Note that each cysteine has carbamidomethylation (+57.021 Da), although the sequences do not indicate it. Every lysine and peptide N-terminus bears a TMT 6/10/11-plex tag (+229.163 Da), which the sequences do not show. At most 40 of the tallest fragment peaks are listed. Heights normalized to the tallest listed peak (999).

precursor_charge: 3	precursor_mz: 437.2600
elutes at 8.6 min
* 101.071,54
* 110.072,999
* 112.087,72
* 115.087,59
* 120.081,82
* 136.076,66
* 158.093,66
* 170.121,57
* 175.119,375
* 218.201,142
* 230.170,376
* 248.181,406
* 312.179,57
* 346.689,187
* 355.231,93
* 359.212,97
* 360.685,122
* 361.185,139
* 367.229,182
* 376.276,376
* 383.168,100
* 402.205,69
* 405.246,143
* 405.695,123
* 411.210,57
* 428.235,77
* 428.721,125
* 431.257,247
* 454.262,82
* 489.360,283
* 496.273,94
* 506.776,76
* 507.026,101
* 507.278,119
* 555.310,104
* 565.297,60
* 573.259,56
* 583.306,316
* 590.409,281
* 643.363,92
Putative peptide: HSEHTLK
Confidence: 0.99
Runners-up: nothing close
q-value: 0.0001
Neutral mass: 1308.758 Da
Order not shown by the fragments: none
Peaks accounted for: 110.072 -> imm(H), 230.170 -> cleaved tag, 355.231 -> y4-H2O(2+), 360.685 -> b4(2+), 367.229 -> b1, 376.276 -> y1, 402.205 -> b5-H2O(2+), 411.210 -> b5(2+), 431.257 -> parent-H2O(3+), 454.262 -> b2, 489.360 -> y2, 555.310 -> a3, 565.297 -> b3-H2O, 583.306 -> b3, 590.409 -> y3

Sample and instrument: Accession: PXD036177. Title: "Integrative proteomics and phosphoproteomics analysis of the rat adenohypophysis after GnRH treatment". Sample species: Rattus norvegicus. Sample conditions: material: adenohypophysis; multiplexed conditions: negative control and GnRH (gonadorelin) treated. Digestion of the proteins employed trypsin. Mass spectrometer: Q Exactive HF. Fragmentation method: HCD.